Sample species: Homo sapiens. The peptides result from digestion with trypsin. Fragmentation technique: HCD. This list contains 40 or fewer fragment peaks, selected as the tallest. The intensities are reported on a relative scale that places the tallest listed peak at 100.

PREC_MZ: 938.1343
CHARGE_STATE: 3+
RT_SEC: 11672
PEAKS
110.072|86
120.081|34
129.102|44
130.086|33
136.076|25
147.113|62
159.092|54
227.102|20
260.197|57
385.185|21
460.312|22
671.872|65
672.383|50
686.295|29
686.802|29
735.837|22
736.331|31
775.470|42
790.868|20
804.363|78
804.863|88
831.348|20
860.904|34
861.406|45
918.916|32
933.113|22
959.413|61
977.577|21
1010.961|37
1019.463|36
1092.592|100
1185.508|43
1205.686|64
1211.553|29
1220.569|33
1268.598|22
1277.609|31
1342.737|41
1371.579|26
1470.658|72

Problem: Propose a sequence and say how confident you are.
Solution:
1. AQRWC(cam)EQPEWVHIDTTPFASLLK (confident, 99%)

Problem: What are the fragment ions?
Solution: 110.072: immonium H; 120.081: immonium F; 129.102: y1-H2O; 130.086: y1-NH3; 147.113: y1; 159.092: immonium W; 227.102: internal PE; 260.197: y2; 460.312: y4; 671.872: y12^2+; 686.295: b10^2+; 686.802: b10^2+ isotope; 735.837: b11^2+; 775.470: y7; 804.363: b12^2+; 804.863: b12^2+ isotope; 831.348: b6; 860.904: b13^2+; 861.406: b13^2+ isotope; 959.413: b7; 977.577: y9; 1010.961: b16-NH3^2+; 1019.463: b16^2+; 1092.592: y10; 1185.508: b9; 1205.686: y11; 1211.553: b20-H2O^2+; 1220.569: b20^2+; 1268.598: b21-NH3^2+; 1342.737: y12; 1371.579: b10; 1470.658: b11

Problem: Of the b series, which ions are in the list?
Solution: b6, b7, b9, b10, b11, b12, b13, b16 and b20.

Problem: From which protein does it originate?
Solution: Glucose-6-phosphatase catalytic subunit 1 (G6PC1, P35575), residues 241 to 263.

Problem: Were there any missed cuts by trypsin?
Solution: The missed-cleavage count is 1, with no cut after R3.